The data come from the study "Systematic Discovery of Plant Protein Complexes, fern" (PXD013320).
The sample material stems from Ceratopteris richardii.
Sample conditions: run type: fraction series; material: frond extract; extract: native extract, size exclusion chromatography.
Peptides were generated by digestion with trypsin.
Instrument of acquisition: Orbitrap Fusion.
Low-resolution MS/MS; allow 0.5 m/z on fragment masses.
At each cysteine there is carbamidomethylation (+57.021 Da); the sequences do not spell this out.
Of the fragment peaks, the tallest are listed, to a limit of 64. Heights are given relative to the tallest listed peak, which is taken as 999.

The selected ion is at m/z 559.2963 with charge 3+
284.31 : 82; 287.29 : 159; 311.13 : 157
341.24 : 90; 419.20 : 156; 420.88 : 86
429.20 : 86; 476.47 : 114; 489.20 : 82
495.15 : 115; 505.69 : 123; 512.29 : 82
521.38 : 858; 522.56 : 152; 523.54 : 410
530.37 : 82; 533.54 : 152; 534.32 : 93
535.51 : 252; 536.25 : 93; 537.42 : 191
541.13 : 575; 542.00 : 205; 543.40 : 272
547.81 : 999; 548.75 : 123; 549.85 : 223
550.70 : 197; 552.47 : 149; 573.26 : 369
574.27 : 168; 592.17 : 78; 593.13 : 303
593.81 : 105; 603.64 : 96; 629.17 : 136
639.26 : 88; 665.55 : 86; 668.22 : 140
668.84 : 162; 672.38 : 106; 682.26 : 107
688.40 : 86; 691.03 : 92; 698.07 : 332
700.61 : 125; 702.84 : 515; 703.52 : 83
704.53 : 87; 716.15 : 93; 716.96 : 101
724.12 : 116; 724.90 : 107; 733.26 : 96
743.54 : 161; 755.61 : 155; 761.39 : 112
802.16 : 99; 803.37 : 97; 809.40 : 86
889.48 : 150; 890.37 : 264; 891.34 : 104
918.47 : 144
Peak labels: 476.47 y4, 573.26 y5 +P, 688.40 y6 +D, 521.38 y14³⁺, 341.24 b3 +NPE, 761.39 b7, 552.47 b10²⁺ +LND, 574.27 y5 iso1
Proposed peptides:
1) NPELGHILNDPSTLR: 0.95
Chemical formula: C72H118N22O24
Theoretical neutral mass: 1674.8689 Da
Explained intensity: 17%
Order not fixed by the main ion series: P2-E3, L4-I7, L8-N9, S12-R15